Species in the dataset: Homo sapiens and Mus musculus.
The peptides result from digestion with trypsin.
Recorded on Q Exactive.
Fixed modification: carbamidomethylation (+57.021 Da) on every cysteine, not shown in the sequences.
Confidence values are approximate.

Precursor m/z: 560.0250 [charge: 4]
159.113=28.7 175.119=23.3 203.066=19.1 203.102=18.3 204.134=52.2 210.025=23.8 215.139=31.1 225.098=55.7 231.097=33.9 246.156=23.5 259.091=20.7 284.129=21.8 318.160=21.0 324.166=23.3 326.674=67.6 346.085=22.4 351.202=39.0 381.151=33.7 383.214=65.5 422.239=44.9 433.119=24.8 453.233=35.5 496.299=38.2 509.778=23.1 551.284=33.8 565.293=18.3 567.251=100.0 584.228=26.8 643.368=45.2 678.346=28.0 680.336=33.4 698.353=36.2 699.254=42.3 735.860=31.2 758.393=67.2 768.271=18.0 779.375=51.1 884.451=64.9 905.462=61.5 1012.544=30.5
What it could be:
  SVHQDLSDDDIKSVFEAFGK, 99%
Calculated monoisotopic mass: 2236.0648 Da
Explained intensity: 49%
Observed mass: 2236.071 Da
Explained peaks:
204.134  y2+
351.202  y3+
422.239  y4+
551.284  y5+
698.353  y6+
884.451  y8+
1012.544  y9+
678.346  y12++
735.860  y13++
779.375  y14++
324.166  b3+
567.251  b5+
284.129  b5++
680.336  b6+
159.113  a2+
203.066  int(SD)
346.085  int(DDD)
381.151  int(HQD)
433.119  int(SDDD)